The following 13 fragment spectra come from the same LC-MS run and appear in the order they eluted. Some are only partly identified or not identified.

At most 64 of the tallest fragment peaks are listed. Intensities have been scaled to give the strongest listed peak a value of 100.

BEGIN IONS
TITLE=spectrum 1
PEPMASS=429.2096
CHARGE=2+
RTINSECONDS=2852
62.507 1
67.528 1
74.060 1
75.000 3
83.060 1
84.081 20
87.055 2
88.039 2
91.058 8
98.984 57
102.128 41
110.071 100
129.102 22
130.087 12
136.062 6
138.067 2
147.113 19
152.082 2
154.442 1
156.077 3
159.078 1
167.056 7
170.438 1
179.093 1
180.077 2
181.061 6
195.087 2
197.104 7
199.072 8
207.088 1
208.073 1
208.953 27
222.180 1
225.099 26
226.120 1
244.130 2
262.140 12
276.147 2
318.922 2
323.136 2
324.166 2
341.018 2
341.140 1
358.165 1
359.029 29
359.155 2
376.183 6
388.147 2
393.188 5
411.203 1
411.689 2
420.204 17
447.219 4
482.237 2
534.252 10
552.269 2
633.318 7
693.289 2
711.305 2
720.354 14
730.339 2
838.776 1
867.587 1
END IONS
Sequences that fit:
1. HSVSANDK: near certain, 99%
Modified residues: none
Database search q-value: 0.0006
Ions assigned:
immonium K-NH3	84.081
immonium N	87.055
immonium D	88.039
immonium H	110.071
y1-H2O	129.102
y1-NH3	130.087
y1	147.113
int SA	159.078
a2	197.104
b2-H2O	207.088
b2	225.099
y2-H2O	244.130
y2	262.140
b3	324.166
y3-NH3	359.155
y3	376.183
int SAND	388.147
b4-H2O	393.188
b4	411.203
precursor-H2O^2	420.204
y4	447.219
b5	482.237
y5	534.252
y6	633.318
b7-H2O	693.289
b7	711.305
y7	720.354

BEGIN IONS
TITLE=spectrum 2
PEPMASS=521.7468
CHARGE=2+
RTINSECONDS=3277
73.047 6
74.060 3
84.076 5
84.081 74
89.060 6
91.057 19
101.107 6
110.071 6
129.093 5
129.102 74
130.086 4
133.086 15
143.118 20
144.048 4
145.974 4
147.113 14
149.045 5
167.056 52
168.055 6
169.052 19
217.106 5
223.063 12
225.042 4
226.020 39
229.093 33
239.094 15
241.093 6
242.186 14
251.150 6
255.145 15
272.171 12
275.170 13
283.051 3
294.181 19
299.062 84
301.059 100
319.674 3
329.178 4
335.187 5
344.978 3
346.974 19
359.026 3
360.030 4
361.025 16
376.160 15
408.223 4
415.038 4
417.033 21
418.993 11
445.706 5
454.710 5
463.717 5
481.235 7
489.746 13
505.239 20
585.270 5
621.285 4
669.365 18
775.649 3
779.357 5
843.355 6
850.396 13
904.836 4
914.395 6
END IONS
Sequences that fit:
1. KAEEYM(+15.99)QK: very likely, 90%
Modified residues: oxidation on M6
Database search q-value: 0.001
Ions assigned:
immonium K-NH3	84.081
a1	101.107
y1-H2O	129.102
y1-NH3	130.086
y1	147.113
y2	275.170
b3	329.178
precursor-CH4SO^2	489.746
y4	585.270
b5	621.285
y6-CH4SO	779.357
y6	843.355
y7-CH4SO	850.396
y7	914.395

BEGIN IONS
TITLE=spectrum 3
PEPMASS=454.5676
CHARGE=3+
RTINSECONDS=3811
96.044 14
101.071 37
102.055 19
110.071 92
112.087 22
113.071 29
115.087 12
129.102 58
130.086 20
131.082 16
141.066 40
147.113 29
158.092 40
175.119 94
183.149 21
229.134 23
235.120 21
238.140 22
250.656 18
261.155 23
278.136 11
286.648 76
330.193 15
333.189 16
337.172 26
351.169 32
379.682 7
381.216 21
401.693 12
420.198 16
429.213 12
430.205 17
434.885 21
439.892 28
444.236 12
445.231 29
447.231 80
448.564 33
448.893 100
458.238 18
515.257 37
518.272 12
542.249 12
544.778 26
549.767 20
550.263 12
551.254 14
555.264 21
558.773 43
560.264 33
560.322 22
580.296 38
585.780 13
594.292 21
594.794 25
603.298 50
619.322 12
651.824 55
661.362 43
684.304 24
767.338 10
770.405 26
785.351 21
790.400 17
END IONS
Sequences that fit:
1. RGSRDETINSAR: near certain, 99%
Modified residues: none
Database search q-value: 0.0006
Protein's organism: Helicobacter pylori
Ions assigned:
immonium E	102.055
immonium R-NH3	112.087
y1-NH3	158.092
y1	175.119
b4^2	229.134
b5-NH3^2	278.136
b5^2	286.648
y3	333.189
b6^2	351.169
b7^2	401.693
y4-NH3	430.205
y4	447.231
precursor-H2O^3	448.564
precursor-NH3^3	448.893
b8^2	458.238
b9^2	515.257
b10-H2O^2	549.767
b10-NH3^2	550.263
b5-NH3	555.264
b10^2	558.773
b11-NH3^2	585.780
b11^2	594.292
b11^2 isotope	594.794
y11^2	603.298
y6	661.362
b6-NH3	684.304
b7-NH3	785.351
y7	790.400

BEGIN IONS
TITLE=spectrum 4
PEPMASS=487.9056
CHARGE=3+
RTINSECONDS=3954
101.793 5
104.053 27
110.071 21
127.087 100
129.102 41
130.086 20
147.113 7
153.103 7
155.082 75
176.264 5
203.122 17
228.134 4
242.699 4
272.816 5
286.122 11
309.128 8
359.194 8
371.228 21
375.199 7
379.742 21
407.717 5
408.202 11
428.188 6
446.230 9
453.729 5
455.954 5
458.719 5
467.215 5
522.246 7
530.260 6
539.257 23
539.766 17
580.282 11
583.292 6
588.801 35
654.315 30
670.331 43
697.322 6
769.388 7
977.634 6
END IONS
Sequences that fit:
1. GPMVGNHVSHANNK: near certain, 99%
Modified residues: none
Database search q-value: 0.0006
Protein's organism: Helicobacter pylori
Ions assigned:
immonium M	104.053
immonium H	110.071
a2	127.087
y1-H2O	129.102
y1-NH3	130.086
y1	147.113
b2	155.082
b3	286.122
int GNH	309.128
y3	375.199
y4	446.230
y8^2	453.729
y10-H2O^2	530.260
y10^2	539.257
y11-NH3^2	580.282
y5	583.292
y11^2	588.801
y12^2	654.315
y6	670.331
y7	769.388

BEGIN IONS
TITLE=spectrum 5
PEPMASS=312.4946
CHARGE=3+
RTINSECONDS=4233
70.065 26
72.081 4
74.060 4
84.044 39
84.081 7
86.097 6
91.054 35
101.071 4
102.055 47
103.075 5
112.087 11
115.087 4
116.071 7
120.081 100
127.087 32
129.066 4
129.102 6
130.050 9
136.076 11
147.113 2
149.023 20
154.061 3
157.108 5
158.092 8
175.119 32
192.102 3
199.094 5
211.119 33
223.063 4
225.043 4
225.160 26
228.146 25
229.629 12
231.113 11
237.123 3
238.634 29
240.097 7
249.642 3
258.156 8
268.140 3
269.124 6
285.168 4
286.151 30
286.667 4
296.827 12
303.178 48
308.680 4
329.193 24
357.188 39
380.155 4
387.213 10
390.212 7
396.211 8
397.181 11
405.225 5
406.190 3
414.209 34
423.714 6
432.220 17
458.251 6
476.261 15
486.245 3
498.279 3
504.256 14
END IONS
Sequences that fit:
1. AREFEQR: near certain, 98%
Modified residues: none
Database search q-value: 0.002
Ions assigned:
immonium E-H2O	84.044
immonium Q	101.071
immonium E	102.055
immonium R-NH3	112.087
immonium F	120.081
y1-H2O	157.108
y1-NH3	158.092
y1	175.119
b2-NH3	211.119
b2	228.146
y2-H2O	285.168
y2-NH3	286.151
y2	303.178
a3	329.193
b3	357.188
y3-H2O	414.209
y6-H2O^2	423.714
y3	432.220
a4	476.261
b4-H2O	486.245
b4	504.256

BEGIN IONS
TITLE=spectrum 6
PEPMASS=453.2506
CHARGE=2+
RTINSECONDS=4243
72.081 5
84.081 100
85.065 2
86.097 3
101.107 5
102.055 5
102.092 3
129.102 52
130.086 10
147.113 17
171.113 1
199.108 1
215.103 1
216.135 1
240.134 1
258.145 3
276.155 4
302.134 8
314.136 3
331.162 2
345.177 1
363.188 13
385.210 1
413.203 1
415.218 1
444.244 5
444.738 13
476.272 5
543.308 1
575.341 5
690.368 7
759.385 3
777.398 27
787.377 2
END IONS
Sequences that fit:
1. KSDVLSEK: near certain, 99%
Modified residues: none
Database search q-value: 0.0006
Protein's organism: Helicobacter pylori
Ions assigned:
immonium V	72.081
immonium K-NH3	84.081
immonium L/I	86.097
a1	101.107
immonium E	102.055
y1-H2O	129.102
y1-NH3	130.086
y1	147.113
b2-NH3	199.108
int DV	215.103
b2	216.135
y2-H2O	258.145
y2	276.155
int SDV	302.134
b3-NH3	314.136
b3	331.162
y3-H2O	345.177
y3	363.188
b4-NH3	413.203
int SDVL	415.218
precursor-H2O^2	444.244
precursor-NH3^2	444.738
y4	476.272
y5	575.341
y6	690.368
b7	759.385
y7	777.398

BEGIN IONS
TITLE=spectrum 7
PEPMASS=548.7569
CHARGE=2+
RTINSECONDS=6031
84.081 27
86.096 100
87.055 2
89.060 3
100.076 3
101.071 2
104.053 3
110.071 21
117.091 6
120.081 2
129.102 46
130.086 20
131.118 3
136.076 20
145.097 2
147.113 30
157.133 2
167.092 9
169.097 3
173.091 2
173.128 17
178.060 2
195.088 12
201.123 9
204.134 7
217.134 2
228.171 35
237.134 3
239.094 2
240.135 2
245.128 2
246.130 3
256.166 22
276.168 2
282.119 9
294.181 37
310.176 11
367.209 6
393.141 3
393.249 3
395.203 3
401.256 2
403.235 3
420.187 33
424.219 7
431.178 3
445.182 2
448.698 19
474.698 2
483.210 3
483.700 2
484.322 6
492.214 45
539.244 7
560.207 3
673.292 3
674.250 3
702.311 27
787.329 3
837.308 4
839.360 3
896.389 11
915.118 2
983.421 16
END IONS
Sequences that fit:
1. ISGHYDNYK: near certain, 99%
Modified residues: none
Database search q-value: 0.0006
Protein's organism: Helicobacter pylori
Ions assigned:
immonium K-NH3	84.081
immonium L/I	86.096
immonium N	87.055
immonium H	110.071
y1-H2O	129.102
y1-NH3	130.086
immonium Y	136.076
y1	147.113
int GH-CO	167.092
a2	173.128
int GH	195.088
b2	201.123
b3-H2O	240.135
int SGH	282.119
y2	310.176
a4	367.209
int YDN	393.141
b4	395.203
y6^2	420.187
y3	424.219
int SGHY	445.182
y7^2	448.698
y8-H2O^2	483.210
y8-NH3^2	483.700
y8^2	492.214
y4	539.244
b6	673.292
y5	702.311
b7	787.329
y6	839.360
y7	896.389
y8	983.421

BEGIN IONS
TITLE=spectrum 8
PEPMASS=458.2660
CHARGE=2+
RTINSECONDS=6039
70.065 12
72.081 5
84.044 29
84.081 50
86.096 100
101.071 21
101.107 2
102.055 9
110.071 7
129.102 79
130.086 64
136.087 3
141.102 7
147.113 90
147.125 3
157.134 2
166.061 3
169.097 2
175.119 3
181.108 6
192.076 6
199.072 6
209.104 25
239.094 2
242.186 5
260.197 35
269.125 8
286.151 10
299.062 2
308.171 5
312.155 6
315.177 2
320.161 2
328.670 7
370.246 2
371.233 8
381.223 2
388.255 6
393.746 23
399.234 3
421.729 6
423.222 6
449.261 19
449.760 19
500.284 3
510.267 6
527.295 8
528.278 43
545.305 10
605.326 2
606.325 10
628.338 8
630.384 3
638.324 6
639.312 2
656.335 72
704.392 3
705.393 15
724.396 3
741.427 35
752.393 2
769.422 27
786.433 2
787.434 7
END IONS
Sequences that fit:
1. ERLEQLK: likely, 75%
2. ERIEQLK: long shot, 25%
Leucine and isoleucine cannot be told apart here.
Ions assigned, taking the likeliest candidate:
immonium E-H2O	84.044
immonium K-NH3	84.081
immonium L/I	86.096
immonium Q	101.071
immonium K	101.107
a1	102.055
y1-H2O	129.102
y1-NH3	130.086
y1	147.113
y2-H2O	242.186
y2	260.197
b2-NH3	269.125
b2	286.151
b5-NH3^2	320.161
b5^2	328.670
y3-H2O	370.246
b3-H2O	381.223
y3	388.255
y6^2	393.746
b3	399.234
precursor-H2O^2	449.261
precursor-H2O^2 isotope	449.760
a4	500.284
b4-H2O	510.267
int RLEQ	527.295
b4	528.278
a5	628.338
y5	630.384
b5-H2O	638.324
b5-NH3	639.312
b5	656.335
a6	741.427
b6-NH3	752.393
b6	769.422

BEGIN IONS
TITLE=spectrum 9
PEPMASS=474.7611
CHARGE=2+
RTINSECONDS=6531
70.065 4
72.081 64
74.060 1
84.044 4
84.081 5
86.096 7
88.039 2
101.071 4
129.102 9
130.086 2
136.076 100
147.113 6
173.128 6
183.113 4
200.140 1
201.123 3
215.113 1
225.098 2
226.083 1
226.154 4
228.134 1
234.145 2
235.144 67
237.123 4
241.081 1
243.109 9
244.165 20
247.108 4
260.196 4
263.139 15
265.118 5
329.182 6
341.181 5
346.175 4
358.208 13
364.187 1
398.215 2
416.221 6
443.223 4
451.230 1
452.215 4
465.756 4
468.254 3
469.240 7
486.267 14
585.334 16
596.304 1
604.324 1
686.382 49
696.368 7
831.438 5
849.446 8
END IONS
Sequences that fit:
1. VYTVQNPK: near certain, 99%
Modified residues: none
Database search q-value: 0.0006
Protein's organism: Helicobacter pylori
Ions assigned:
immonium P	70.065
immonium V	72.081
immonium T	74.060
immonium Q-NH3	84.044
immonium K-NH3	84.081
immonium Q	101.071
y1-H2O	129.102
y1-NH3	130.086
immonium Y	136.076
y1	147.113
int TV-CO	173.128
int TV-H2O	183.113
int VQ-CO	200.140
int TV	201.123
int QN-CO	215.113
y2-H2O	226.154
int VQ	228.134
a2	235.144
int YT-CO	237.123
int QN	243.109
y2	244.165
int YT-H2O	247.108
b2	263.139
int YT	265.118
int TVQ	329.182
y3-NH3	341.181
b3-H2O	346.175
y3	358.208
b3	364.187
y7-H2O^2	416.221
int TVQN	443.223
precursor-H2O^2	465.756
y4-H2O	468.254
y4-NH3	469.240
y4	486.267
y5	585.334
y6	686.382
y7-H2O	831.438
y7	849.446

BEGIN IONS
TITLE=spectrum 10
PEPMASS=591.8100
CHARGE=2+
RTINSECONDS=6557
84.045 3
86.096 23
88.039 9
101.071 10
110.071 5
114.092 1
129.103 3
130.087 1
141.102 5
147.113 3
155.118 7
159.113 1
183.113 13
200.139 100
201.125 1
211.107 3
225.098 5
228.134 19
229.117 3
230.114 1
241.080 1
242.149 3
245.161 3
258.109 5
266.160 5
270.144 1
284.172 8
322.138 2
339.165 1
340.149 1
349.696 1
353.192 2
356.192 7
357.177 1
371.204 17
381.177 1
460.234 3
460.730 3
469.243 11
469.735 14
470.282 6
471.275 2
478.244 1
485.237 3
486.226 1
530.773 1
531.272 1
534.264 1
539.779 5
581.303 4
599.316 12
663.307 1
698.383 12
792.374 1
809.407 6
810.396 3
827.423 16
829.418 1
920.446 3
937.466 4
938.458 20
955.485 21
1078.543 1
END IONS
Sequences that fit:
1. NIQEVEVSHK: near certain, 99%
Modified residues: none
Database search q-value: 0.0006
Protein's organism: Helicobacter pylori
Ions assigned:
immonium E-H2O	84.045
immonium L/I	86.096
immonium Q	101.071
immonium H	110.071
y1-H2O	129.103
y1-NH3	130.087
y1	147.113
a2	200.139
int EV-CO	201.125
b2-NH3	211.107
int SH	225.098
b2	228.134
int EV	229.117
int QE-CO	230.114
int IQ	242.149
int QE	258.109
y2-H2O	266.160
y2	284.172
b3-NH3	339.165
y6^2	349.696
y3-H2O	353.192
b3	356.192
int QEV	357.177
y3	371.204
y8-H2O^2	469.243
y8-NH3^2	469.735
y8^2	478.244
b4	485.237
y5-H2O	581.303
y5	599.316
y6	698.383
y7-NH3	810.396
y7	827.423
y8-H2O	937.466
y8-NH3	938.458
y8	955.485

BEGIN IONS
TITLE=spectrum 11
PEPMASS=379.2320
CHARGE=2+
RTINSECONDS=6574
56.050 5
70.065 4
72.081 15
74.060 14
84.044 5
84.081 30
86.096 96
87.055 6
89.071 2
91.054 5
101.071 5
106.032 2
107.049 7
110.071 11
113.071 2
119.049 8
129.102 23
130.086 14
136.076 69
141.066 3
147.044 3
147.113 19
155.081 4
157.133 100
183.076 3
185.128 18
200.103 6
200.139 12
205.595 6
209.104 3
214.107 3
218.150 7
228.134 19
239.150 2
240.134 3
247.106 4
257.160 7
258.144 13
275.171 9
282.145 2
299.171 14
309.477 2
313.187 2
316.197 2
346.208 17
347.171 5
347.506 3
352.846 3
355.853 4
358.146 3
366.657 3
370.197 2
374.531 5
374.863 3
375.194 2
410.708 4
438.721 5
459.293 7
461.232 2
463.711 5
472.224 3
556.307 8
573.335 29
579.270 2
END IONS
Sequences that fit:
1. AINLAQK: toss-up, 60%
2. ALNLAQK: long shot, 35%
Leucine and isoleucine cannot be told apart here.
Ions assigned, taking the likeliest candidate:
immonium Q-NH3	84.044
immonium K-NH3	84.081
immonium L/I	86.096
immonium N	87.055
immonium Q	101.071
y1-H2O	129.102
y1-NH3	130.086
y1	147.113
a2	157.133
b2	185.128
int AQ	200.103
int IN-CO	200.139
int IN	228.134
y2-H2O	257.160
y2-NH3	258.144
y2	275.171
b3-NH3	282.145
b3	299.171
int LAQ	313.187
y3	346.208
y4	459.293
y5-NH3	556.307
y5	573.335

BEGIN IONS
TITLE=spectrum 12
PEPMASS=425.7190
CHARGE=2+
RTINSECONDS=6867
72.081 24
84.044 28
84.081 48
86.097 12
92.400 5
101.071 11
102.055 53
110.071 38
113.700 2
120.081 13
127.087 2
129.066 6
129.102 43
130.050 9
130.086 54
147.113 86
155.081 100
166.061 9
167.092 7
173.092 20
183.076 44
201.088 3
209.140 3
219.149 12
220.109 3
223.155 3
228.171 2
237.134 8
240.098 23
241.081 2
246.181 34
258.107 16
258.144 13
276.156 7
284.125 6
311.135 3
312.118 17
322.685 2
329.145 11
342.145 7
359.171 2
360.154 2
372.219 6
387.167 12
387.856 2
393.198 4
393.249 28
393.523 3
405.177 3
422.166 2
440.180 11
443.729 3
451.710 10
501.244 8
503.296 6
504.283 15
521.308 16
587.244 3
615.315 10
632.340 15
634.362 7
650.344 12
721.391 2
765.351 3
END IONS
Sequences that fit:
1. EAEQFVK: near certain, 99%
Modified residues: none
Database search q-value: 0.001
Protein's organism: Helicobacter pylori
Ions assigned:
immonium V	72.081
immonium E-H2O	84.044
immonium K-NH3	84.081
immonium Q	101.071
a1	102.055
immonium F	120.081
y1-H2O	129.102
y1-NH3	130.086
y1	147.113
a2	173.092
b2-H2O	183.076
b2	201.088
y2-H2O	228.171
int EQ-H2O	240.098
y2	246.181
int EQ	258.107
int AEQ-H2O	311.135
b3-H2O	312.118
int AEQ	329.145
int EQF-H2O	387.167
y3	393.249
int EQF	405.177
b4-H2O	440.180
y4-H2O	503.296
y4-NH3	504.283
y4	521.308
b5-H2O	587.244
y5-H2O	632.340
y5	650.344
y6	721.391

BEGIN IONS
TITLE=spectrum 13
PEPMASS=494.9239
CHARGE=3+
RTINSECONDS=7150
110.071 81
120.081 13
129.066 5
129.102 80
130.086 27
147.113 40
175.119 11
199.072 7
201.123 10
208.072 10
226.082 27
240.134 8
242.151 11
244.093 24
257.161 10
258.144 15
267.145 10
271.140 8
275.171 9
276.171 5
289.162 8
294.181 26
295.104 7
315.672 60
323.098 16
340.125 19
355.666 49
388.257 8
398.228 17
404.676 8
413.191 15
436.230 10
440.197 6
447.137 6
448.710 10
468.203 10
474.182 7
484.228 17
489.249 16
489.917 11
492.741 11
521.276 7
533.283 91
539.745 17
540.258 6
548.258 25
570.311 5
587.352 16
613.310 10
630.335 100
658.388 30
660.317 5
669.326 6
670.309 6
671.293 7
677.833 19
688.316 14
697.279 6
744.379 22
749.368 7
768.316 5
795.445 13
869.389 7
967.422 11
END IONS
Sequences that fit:
1. KDDDTLHAAQLQK: near certain, 99%
Modified residues: none
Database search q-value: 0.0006
Ions assigned:
immonium H	110.071
y1-H2O	129.102
y1-NH3	130.086
y1	147.113
y2-H2O	257.161
y2-NH3	258.144
int AAQ	271.140
y2	275.171
y5^2	294.181
y3	388.257
y7^2	398.228
b7-NH3^2	404.676
b7^2	413.191
b8-NH3^2	440.197
int DDDT	447.137
b8^2	448.710
b4	474.182
b9^2	484.228
precursor-NH3^3	489.249
b10-NH3^2	539.745
b10^2	548.258
y5	587.352
y6	658.388
b12-NH3^2	660.317
y12-NH3^2	669.326
b6-H2O	670.309
b6-NH3	671.293
y12^2	677.833
b6	688.316
y7	795.445

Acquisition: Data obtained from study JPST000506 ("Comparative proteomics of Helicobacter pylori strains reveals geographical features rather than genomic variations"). Experimental condition: organism: Helicobacter pylori. Protease: trypsin.